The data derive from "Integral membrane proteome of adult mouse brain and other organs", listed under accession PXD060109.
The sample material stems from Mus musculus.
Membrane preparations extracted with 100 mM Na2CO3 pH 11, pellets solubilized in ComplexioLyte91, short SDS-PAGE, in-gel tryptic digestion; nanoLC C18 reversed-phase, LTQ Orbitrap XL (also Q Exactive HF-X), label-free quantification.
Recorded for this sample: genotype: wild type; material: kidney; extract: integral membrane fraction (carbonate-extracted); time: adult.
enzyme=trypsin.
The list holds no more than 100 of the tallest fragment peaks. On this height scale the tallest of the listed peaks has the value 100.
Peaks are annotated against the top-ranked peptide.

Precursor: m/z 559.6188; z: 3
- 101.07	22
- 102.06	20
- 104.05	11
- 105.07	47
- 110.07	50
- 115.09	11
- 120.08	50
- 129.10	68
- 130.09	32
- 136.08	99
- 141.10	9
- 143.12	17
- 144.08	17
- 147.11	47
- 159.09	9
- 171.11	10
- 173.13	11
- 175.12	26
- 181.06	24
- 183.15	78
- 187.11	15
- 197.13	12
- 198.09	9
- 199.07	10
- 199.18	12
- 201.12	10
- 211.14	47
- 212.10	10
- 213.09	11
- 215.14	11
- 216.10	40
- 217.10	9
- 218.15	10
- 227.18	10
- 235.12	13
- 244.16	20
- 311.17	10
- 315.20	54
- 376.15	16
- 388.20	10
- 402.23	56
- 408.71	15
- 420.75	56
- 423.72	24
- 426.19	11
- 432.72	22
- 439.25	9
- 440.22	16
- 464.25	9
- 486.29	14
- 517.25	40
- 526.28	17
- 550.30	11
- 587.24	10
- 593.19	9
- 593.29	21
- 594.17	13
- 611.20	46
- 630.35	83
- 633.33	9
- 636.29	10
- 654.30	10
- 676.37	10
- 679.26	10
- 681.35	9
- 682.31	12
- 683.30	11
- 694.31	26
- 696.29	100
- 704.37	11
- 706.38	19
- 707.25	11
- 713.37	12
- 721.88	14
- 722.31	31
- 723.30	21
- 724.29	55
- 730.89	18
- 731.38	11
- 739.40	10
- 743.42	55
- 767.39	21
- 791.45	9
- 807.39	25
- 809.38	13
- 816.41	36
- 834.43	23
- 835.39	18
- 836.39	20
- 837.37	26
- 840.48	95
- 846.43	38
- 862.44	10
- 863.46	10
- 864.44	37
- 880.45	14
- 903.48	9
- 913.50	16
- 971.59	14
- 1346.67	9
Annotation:
147.11	y1 +K
218.15	y2 +A
315.20	y3 +P
402.23	y4 +S
517.25	y5 +D
630.35	y6 +L
743.42	y7 +L
840.48	y8 +P
420.75	y8^2
731.38	y14^2
216.10	b2 +SQ
611.20	b6
724.29	b7 +I
837.37	b8 +L
129.10	y1-H2O
130.09	y1-NH3
201.12	y2-NH3
198.09	b2-H2O
199.07	b2-NH3
593.19	b6-H2O
594.17	b6-NH3
707.25	b7-NH3
696.29	a7
809.38	a8
526.28	internal-PLLDS
101.07	imm Q
Match: SQQEGGILPLLDSPAK, carrying an aluminium ion in place of three protons (+23.958 Da) at an undetermined site
Confidence: 0.90